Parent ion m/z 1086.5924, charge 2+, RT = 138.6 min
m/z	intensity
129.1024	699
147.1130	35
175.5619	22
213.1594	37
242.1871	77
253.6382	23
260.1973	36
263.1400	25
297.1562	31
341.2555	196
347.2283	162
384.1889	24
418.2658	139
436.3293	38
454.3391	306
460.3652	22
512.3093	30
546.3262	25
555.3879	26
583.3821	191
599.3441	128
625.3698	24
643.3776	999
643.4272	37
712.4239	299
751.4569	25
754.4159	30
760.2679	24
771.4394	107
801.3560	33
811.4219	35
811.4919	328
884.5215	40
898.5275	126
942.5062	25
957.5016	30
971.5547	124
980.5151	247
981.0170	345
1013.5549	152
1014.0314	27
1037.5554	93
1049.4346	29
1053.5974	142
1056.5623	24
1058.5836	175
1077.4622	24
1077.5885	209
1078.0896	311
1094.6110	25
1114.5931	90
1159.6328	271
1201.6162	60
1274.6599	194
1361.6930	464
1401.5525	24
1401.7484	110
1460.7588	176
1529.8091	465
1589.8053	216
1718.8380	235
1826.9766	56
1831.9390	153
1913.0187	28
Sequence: VLKIEEVSDTSSLQPQASLK
Confidence: 99%
Modifications: none
Molecular formula: C94H162N24O34
Theoretical neutral mass: 2171.1685 Da
Error: +0.8 ppm
Share of listed intensity explained: 89%
Bond coverage: 18 of 19
Protein: RNA polymerase II-associated protein 3 (RPAP3, Q9H6T3)
Taxon: Homo sapiens
Ions assigned:
129.1024	699	y1-18
147.1130	35	y1
175.5619	22	unassigned
213.1594	37	b2
242.1871	77	y2-18
253.6382	23	unassigned
260.1973	36	y2
263.1400	25	unassigned
297.1562	31	internal PQA
341.2555	196	b3
347.2283	162	y3
384.1889	24	internal PQAS
418.2658	139	y4
436.3293	38	b4-18
454.3391	306	b4
460.3652	22	unassigned
512.3093	30	unassigned
546.3262	25	y5
555.3879	26	a5
583.3821	191	b5
599.3441	128	unassigned
625.3698	24	y6-18
643.3776	999	y6
643.4272	37	unassigned
712.4239	299	b6
751.4569	25	unassigned
754.4159	30	y7-17
760.2679	24	unassigned
771.4394	107	y7
801.3560	33	unassigned
811.4219	35	unassigned
811.4919	328	b7
884.5215	40	y8
898.5275	126	b8
942.5062	25	unassigned
957.5016	30	unassigned
971.5547	124	y9
980.5151	247	y18(2+)
981.0170	345	y18(2+) M+1
1013.5549	152	b9
1014.0314	27	unassigned
1037.5554	93	unassigned
1049.4346	29	unassigned
1053.5974	142	unassigned
1056.5623	24	unassigned
1058.5836	175	y10
1077.4622	24	unassigned
1077.5885	209	prec-18(2+)
1078.0896	311	prec-18(2+) M+1
1094.6110	25	unassigned
1114.5931	90	b10
1159.6328	271	y11
1201.6162	60	unassigned
1274.6599	194	y12
1361.6930	464	y13
1401.5525	24	unassigned
1401.7484	110	b13
1460.7588	176	y14
1529.8091	465	b14
1589.8053	216	y15
1718.8380	235	y16
1826.9766	56	unassigned
1831.9390	153	y17
1913.0187	28	unassigned

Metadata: The sample under study is from Homo sapiens. Sample details: material: cells; strain: 143B.TK- and its rho0 derivative (mixed); method: SILAC labelling, Q Exactive; silac mix: rho0 cells versus parental 143B.TK- cells. Peptides were produced with trypsin as the protease. Spectra were acquired by HCD fragmentation.